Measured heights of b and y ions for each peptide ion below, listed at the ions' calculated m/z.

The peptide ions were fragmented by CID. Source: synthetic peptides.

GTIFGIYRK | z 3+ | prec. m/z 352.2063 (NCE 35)
159.076 70 b2
233.642 20 y3^2+
272.160 20 b3
318.695 20 y5^2+
392.229 250 y6^2+
448.771 999 y7^2+
454.753 20 b8^2+
466.277 50 y3

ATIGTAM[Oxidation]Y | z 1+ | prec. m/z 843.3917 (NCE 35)
329.117 204 y2
400.154 161 y3
444.245 43 b5
501.201 129 y4
515.282 215 b6
558.223 333 y5
662.318 354 b7
671.307 999 y6
772.355 32 y7

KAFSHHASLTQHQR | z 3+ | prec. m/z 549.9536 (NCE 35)
175.119 30 y1
200.139 30 b2
220.622 10 y3^2+
303.178 71 y2
335.175 20 y5^2+
347.208 20 b3
354.682 81 b6^2+
390.201 182 b7^2+
391.717 40 y6^2+
433.717 71 b8^2+
434.240 30 b4
435.233 50 y7^2+
440.236 141 y3
470.752 121 y8^2+
490.259 131 b9^2+
539.281 272 y9^2+
540.783 313 b10^2+
568.295 172 y4
571.299 91 b5
604.812 71 b11^2+
607.810 81 y10^2+
651.327 131 y11^2+
669.343 212 y5
673.342 50 b12^2+
708.358 61 b6
724.861 596 y12^2+
737.371 40 b13^2+
760.379 999 y13^2+
779.395 40 b7
782.427 81 y6
866.427 20 b8
869.459 242 y7
940.496 91 y8

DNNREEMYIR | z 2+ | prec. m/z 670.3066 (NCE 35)
288.203 10 y2
451.266 20 y3
498.750 10 y7^2+
500.221 20 b4
555.772 30 y8^2+
582.307 120 y4
583.251 40 b9^2+
612.793 999 y9^2+
629.264 40 b5
711.349 40 y5
758.306 80 b6
840.392 40 y6
889.347 40 b7
1052.410 70 b8
1165.494 70 b9

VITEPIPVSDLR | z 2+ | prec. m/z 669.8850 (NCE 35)
213.160 60 b2
288.203 90 y2
314.207 40 b3
343.695 30 y6^2+
443.250 160 b4
448.764 220 y8^2+
490.262 40 y4
513.285 30 y9^2+
540.303 10 b5
563.809 410 y10^2+
620.351 20 y11^2+
653.387 130 b6
686.383 390 y6
799.467 50 y7
849.508 20 b8
896.520 999 y8
1025.563 80 y9
1051.567 40 b10
1126.610 250 y10

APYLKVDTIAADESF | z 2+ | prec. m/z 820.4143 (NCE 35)
253.118 50 y2
332.160 110 b3
382.161 30 y3
444.745 10 b8^2+
445.245 70 b4
497.188 70 y4
501.287 10 b9^2+
536.805 30 b10^2+
568.225 90 y5
572.324 40 b11^2+
573.340 80 b5
598.296 10 y11^2+
629.838 220 b12^2+
639.262 350 y6
672.408 180 b6
694.359 300 b13^2+
736.369 60 y13^2+
737.875 430 b14^2+
752.346 100 y7
784.896 70 y14^2+
787.435 190 b7
853.394 80 y8
888.483 130 b8
968.421 40 y9
1001.567 999 b9
1067.489 50 y10
1072.604 420 b10
1143.641 460 b11
1195.584 90 y11
1258.668 170 b12
1308.668 60 y12
1387.710 150 b13
1471.731 30 y13
1474.742 10 b14

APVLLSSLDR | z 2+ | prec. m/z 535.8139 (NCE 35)
169.097 97 b2
175.119 43 y1
268.166 161 b3
289.151 11 y5^2+
290.146 387 y2
381.250 344 b4
403.230 86 y3
451.769 54 y8^2+
490.262 398 y4
494.334 419 b5
500.295 419 y9^2+
577.294 999 y5
581.366 86 b6
668.398 11 b7
690.378 859 y6
781.482 21 b8
803.462 526 y7
896.509 43 b9
902.531 215 y8

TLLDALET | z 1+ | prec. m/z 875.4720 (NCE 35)
328.223 30 b3
514.287 100 b5
548.256 110 y5
627.371 440 b6
661.340 260 y6
756.414 999 b7
774.424 60 y7

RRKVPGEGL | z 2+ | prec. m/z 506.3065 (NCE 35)
270.690 50 b4^2+
313.210 50 b2
318.166 33 y3
347.727 67 b6^2+
412.248 999 b7^2+
428.256 166 y8^2+
440.759 133 b8^2+
441.304 300 b3
472.240 500 y5
540.373 166 b4
571.309 100 y6
699.404 50 y7
855.505 17 y8

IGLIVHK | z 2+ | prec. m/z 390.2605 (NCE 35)
147.113 100 y1
171.113 200 b2
248.666 10 y4^2+
284.197 380 b3
305.208 310 y5^2+
333.719 410 y6^2+
383.240 390 y3
397.281 30 b4
496.349 619 b5
609.408 529 y5
633.408 260 b6
666.430 999 y6

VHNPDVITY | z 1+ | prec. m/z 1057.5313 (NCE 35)
351.178 90 b3
563.257 80 b5
662.326 420 b6
707.361 420 y6
775.410 999 b7
821.404 170 y7
876.457 390 b8
958.463 40 y8

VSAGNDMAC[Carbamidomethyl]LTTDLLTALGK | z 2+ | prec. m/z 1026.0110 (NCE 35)
315.166 20 b4
317.218 90 y3
388.255 140 y4
429.209 40 b5
489.303 310 y5
516.800 20 y10^2+
544.236 110 b6
602.387 210 y6
653.358 30 y12^2+
675.277 70 b7
688.876 20 y13^2+
715.471 160 y7
746.314 120 b8
754.397 20 y14^2+
811.910 90 y15^2+
830.498 350 y8
868.932 100 y16^2+
897.442 210 y17^2+
906.344 100 b9
931.546 519 y9
932.961 549 y18^2+
976.477 210 y19^2+
1019.428 30 b10
1032.594 599 y10
1120.476 80 b11
1145.678 679 y11
1221.524 60 b12
1305.708 999 y12
1336.551 100 b13
1376.745 929 y13
1449.635 100 b14
1507.786 380 y14
1562.719 110 b15
1622.813 140 y15
1663.767 40 b16
1734.804 80 b17
1736.856 20 y16
1793.877 20 y17
1847.888 120 b18
1904.909 30 b19

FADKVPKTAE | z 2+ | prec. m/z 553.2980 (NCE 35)
219.113 90 b2
320.145 20 y3
329.682 20 b6^2+
334.140 80 b3
386.732 50 y7^2+
444.245 240 y8^2+
448.240 40 y4
462.235 190 b4
479.771 230 b9^2+
545.293 999 y5
561.303 250 b5
644.361 190 y6
658.356 10 b6
772.456 70 y7
786.451 50 b7
887.499 120 b8
958.520 30 y9